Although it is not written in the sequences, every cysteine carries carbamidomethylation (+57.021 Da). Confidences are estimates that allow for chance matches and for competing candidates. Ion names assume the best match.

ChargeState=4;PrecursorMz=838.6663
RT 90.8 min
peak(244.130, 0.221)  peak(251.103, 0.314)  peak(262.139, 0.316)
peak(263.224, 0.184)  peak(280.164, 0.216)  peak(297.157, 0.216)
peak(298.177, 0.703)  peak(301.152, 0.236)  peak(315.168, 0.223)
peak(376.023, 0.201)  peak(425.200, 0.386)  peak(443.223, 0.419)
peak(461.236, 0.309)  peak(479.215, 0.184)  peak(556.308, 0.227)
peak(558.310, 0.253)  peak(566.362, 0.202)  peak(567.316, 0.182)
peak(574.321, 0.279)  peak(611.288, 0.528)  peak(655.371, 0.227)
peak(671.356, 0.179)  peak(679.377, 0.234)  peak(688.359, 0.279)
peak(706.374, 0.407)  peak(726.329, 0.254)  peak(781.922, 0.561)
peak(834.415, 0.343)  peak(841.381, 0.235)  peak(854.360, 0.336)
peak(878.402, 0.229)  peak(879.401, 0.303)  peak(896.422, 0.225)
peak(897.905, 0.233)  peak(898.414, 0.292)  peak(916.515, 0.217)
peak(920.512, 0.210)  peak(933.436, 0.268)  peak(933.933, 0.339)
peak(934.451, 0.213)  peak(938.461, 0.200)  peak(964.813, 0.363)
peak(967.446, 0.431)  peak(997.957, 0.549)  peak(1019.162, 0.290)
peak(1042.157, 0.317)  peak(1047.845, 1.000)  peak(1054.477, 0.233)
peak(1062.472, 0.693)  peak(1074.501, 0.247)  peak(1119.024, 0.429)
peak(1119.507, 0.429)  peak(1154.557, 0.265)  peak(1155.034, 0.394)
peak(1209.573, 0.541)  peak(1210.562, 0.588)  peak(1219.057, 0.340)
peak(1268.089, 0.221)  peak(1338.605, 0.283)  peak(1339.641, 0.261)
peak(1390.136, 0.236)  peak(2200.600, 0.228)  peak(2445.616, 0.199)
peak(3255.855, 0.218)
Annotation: {"244.130": "y2-H2O", "251.103": "internal SY", "262.139": "y2", "280.164": "b3-H2O", "298.177": "b3", "425.200": "y3", "443.223": "b4-H2O", "461.236": "b4", "479.215": "internal SYLD", "556.308": "b5-H2O", "558.310": "b10++", "574.321": "b5", "611.288": "y4", "679.377": "b12++", "834.415": "parent-NH3++++", "854.360": "y6", "897.905": "y14++", "898.414": "y14++ 13C", "916.515": "b8", "933.436": "y15++", "933.933": "y15++ 13C", "967.446": "y7", "997.957": "y16++", "1047.845": "y26+++", "1062.472": "y17++", "1119.024": "y18++", "1154.557": "y19++", "1209.573": "y9", "1268.089": "y21++"}
Candidates:
1. (+26)-LASYLDKVQALEEANNDLENKIQDWYDK (strong, 85%)
Modifications: an acetaldehyde adduct on the N-terminus
Matched intensity: 53%
Bonds covered: 18 of 27
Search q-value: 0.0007
From protein: Keratin, type I cytoskeletal 9 (KRT9, P35527)
Location: 164-191
Organism: Homo sapiens

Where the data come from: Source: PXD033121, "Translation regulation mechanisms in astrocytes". Sample: Mus musculus. Digestion was done with trypsin. MS/MS on Q Exactive HF, fragmentation by HCD.